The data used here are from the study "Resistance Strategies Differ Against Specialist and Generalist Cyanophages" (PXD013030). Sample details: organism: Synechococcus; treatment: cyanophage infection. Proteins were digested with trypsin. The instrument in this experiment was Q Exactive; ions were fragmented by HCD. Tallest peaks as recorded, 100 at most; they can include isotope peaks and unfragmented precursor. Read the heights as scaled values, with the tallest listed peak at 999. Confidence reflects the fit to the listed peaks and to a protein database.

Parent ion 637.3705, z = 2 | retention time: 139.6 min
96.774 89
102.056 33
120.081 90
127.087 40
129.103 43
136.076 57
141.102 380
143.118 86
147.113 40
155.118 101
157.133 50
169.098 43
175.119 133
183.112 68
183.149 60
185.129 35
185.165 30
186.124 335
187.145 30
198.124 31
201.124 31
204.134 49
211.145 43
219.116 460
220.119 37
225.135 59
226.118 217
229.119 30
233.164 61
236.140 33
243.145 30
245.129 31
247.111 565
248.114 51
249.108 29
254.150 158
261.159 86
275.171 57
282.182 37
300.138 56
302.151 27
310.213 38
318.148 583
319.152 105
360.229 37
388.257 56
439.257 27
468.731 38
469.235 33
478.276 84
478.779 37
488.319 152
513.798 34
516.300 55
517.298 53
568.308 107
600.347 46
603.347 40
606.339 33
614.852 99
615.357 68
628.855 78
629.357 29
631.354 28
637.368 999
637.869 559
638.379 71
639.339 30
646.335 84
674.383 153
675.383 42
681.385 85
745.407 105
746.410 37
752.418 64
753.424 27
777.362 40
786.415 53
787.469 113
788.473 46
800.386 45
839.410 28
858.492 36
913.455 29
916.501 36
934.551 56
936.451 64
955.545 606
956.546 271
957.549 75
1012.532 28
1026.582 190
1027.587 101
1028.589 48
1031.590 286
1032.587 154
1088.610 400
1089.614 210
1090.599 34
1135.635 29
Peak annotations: y1 +R 175.119 | y4 +SLL 488.319 | y5 +D 603.347 | y6 +A 674.383 | y7 +I 787.469 | y9 +PF 1031.590 | y9^2 516.300 | y10 +G 1088.610 | b2 +K[Carbamidomethyl]G 243.145 | b5 +PFI 600.347 | b7 +AD 786.415 | b2-H2O 225.135 | b2-NH3 226.118 | precursor-NH3^2 628.855 | precursor^2 637.368 | internal GPF 302.151 | immonium F 120.081 | precursor-NH3^2+i 629.357 | precursor^2+i 637.869 | y6+i 675.383 | y7+i 788.473 | y9+i 1032.587 | y10+i 1089.614
Peptide matches:
1) K[Carbamidomethyl]GPFIADSLLR [60%]
2) [Carbamidomethyl]-KGPFIADSLLR [30%]
Observed mass: 1272.726 Da